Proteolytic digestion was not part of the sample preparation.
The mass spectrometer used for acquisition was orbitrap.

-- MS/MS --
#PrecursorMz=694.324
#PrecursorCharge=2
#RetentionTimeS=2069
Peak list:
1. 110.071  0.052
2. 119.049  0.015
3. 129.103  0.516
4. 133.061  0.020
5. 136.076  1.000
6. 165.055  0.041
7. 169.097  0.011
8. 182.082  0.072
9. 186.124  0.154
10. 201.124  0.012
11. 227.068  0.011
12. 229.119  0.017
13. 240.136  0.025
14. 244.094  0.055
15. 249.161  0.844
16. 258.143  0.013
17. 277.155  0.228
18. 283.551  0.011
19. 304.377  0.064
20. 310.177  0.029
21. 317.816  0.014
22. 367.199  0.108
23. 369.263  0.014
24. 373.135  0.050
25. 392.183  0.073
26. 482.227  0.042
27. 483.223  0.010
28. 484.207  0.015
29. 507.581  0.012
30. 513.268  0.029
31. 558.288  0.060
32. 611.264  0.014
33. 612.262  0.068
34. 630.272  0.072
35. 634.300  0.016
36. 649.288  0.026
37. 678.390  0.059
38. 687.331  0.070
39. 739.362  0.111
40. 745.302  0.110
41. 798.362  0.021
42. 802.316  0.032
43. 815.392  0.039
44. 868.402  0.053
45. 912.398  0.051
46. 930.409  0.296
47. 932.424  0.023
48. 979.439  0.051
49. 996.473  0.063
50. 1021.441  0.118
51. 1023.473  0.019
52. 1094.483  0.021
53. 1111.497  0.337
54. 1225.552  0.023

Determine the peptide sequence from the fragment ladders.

A precursor at m/z 694.324 with charge 2+ means a neutral mass of 1386.633 Da.

y series from the C-terminal end, starting value H2O + H+ (19.018):
y1 182.082: +163.064 = Y
y2 310.177: +128.095 = K
y3 367.199: +57.022 = G
y4 482.227: +115.028 = D
y5 611.264: +129.037 = E
y6 739.362: +128.098 = K
y7 868.402: +129.040 = E
y8 996.473: +128.071 = Q
y9 1111.497: +115.024 = D
Delta mass, final y ion to intact peptide (MH+): 276.14 = a gap, perhaps L/I + Y

Series: b; read from: N-terminus; start: a proton (1.007):
b2 277.155: +276.148 = a gap, perhaps L/I + Y
b3 392.183: +115.028 = D
b5 649.288: +257.105 = a gap, perhaps A + W, or E + Q
b? 1021.441: +372.153 = perhaps W + W
Between the last b ion and the whole peptide (MH+ - H2O): 348.19 = a gap, not read here

So far the sequence reads [276.148]DQEKEDGKY, with masses in place of the unread parts.

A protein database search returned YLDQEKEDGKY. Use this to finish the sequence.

276.148: YL, 276.147 by calculation
Whole peptide: calculated 1386.630 Da, measured 1386.633.

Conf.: very high
Peak identities: 136.076 imm Y; 182.082 y1+; 186.124 int(GK); 201.124 int(LD-CO); 229.119 int(LD); 244.094 int(DQ); 249.161 a2+; 277.155 b2+; 310.177 y2+; 367.199 y3+; 373.135 int(DQE); 392.183 b3+; 482.227 y4+; 611.264 y5+; 649.288 b5+; 739.362 y6+; 868.402 y7+; 979.439 y8-NH3+; 996.473 y8+; 1021.441 b8+; 1094.483 y9-NH3+; 1111.497 y9+